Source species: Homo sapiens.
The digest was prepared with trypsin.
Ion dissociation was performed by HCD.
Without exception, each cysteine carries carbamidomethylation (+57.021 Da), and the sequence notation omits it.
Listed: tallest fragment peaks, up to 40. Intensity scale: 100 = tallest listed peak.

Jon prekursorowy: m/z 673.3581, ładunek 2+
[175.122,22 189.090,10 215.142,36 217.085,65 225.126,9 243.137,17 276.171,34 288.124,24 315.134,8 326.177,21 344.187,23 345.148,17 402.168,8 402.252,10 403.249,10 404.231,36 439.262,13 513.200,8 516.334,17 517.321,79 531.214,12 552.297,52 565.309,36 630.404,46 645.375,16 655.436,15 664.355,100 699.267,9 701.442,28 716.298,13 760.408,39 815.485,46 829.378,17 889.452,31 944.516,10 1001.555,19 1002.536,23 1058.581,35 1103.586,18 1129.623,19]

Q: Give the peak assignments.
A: y1 175.12; y3 402.25; y5 645.38; y6 760.41; y7 889.45; y8 1002.54; y9 1103.59; y9^2+ 552.30; b2 243.14; b3 344.19; b2-H2O 225.13; b3-H2O 326.18; b4-H2O 439.26; a2 215.14; precursor-H2O^2+ 664.36

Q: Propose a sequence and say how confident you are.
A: EITLEN[+0.9840]KDNIR (prob. 0.99)

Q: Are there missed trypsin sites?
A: missed=1; after K7.

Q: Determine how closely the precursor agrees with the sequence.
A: The calculated m/z comes out at 673.3515, for an error of +9.8 ppm.